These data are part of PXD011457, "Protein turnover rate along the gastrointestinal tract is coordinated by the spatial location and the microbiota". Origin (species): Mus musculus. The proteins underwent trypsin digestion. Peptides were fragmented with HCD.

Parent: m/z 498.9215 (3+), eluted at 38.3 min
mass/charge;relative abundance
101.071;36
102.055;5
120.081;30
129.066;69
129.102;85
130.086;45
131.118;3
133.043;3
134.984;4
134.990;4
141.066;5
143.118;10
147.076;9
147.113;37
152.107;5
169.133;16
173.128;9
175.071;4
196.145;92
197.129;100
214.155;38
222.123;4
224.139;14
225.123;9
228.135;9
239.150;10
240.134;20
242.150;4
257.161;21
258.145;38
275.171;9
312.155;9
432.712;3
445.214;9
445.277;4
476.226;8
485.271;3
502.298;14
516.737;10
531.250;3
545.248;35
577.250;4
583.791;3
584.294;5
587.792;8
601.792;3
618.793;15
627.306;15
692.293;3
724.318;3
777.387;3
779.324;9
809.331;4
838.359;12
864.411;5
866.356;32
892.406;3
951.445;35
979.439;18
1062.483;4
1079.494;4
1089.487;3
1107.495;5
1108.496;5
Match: QISSNRC(+57.02)FGGLQK, probability 99%
Modified residues: carbamidomethylation on C7 | Molecular formula: C62H103N21O20S | Mass error: +1.2 ppm | Cleavages seen: 7 of 12 | Protein: S-formylglutathione hydrolase (Esd, Q9R0P3) | Location: 5-17 | Measured neutral mass: 1493.743 Da
Fragment matches:
| m/z | ion |
|---|---|
| 129.10 | y1-H2O+ |
| 130.09 | y1-NH3+ |
| 214.16 | a2+ |
| 258.15 | y2-NH3+ |
| 147.11 | y1+ |
| 101.07 | a1+ |
| 545.25 | b10-H2O++ |
| 120.08 | imm. F |
| 257.16 | y2-H2O+ |
| 618.79 | y11-NH3++ |
| 627.31 | y11++ |
| 224.14 | b2-H2O+ |
| 502.30 | y5+ |
| 516.74 | b9-H2O++ |
| 275.17 | y2+ |
| 312.16 | b3-NH3+ |
| 228.14 | int. GGL |
| 225.12 | b2-NH3+ |
| 445.21 | int. SSNR |
| 1108.50 | b10+ isotope |
| 1107.50 | b10+ |
| 445.28 | y4+ |
| 242.15 | b2+ |
| 133.04 | imm. C(cam) |
| 485.27 | y5-NH3+ |
| 601.79 | b11-H2O++ |
| 1089.49 | b10-H2O+ |
| 583.79 | y10++ |